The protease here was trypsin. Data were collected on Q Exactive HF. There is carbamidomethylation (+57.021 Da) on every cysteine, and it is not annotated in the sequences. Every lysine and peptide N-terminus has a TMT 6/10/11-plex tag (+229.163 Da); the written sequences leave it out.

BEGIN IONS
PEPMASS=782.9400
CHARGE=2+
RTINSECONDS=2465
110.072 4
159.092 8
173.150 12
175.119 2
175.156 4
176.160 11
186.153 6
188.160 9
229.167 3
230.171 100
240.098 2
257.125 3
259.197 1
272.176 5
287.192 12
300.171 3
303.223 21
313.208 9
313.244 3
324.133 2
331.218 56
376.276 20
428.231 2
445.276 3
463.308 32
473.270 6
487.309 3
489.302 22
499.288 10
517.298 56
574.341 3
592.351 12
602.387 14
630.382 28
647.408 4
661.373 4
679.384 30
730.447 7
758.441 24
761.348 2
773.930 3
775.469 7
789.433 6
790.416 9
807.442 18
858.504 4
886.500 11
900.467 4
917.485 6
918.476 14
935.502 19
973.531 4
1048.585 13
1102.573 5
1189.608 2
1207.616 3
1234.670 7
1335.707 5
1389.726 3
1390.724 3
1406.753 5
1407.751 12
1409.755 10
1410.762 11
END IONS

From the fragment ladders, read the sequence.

For precursor m/z 782.9400 and charge 2+: neutral mass 1563.865 Da.

From a start of water plus a proton (19.018), the y ions read from the C-terminal end:
y1 376.276: +357.258 = K(+229.16)
y2 463.308: +87.032 = S
y3 592.351: +129.043 = E
y4 679.384: +87.033 = S
y5 807.442: +128.058 = Q
y6 935.502: +128.060 = Q
y7 1048.585: +113.083 = L/I
y8 1234.670: +186.085 = W
Spacing between the final y ion and MH+: 330.20 = T with the terminal +229.16

We read the b series from the N-terminus, starting from a proton (1.007):
b1 331.218: +330.211 = T with the terminal +229.16
b2 517.298: +186.080 = W
b3 630.382: +113.084 = L/I
b4 758.441: +128.059 = Q
b5 886.500: +128.059 = Q
b6 973.531: +87.031 = S
b7 1102.573: +129.042 = E
b8 1189.608: +87.035 = S
How far from the last b ion to MH+ minus water? 357.25 = K(+229.16)

Result: TWIQQSESK, 1563.866 Da (calculated). The steps do not tell L from I, so the letters chosen there are not shown by the ladders.

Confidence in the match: secure
Peaks accounted for:
- 159.092: imm W
- 230.171: intact tag
- 257.125: int. QQ
- 272.176: int. WI-CO
- 300.171: int. WI
- 303.223: a1
- 331.218: b1
- 376.276: y1
- 428.231: int. WIQ
- 463.308: y2
- 489.302: a2
- 499.288: b2-H2O
- 517.298: b2
- 574.341: y3-H2O
- 592.351: y3
- 602.387: a3
- 630.382: b3
- 661.373: y4-H2O
- 679.384: y4
- 730.447: a4
- 758.441: b4
- 773.930: precursor-H2O++
- 789.433: y5-H2O
- 790.416: y5-NH3
- 807.442: y5
- 858.504: a5
- 886.500: b5
- 917.485: y6-H2O
- 918.476: y6-NH3
- 935.502: y6
- 973.531: b6
- 1048.585: y7
- 1102.573: b7
- 1189.608: b8
- 1234.670: y8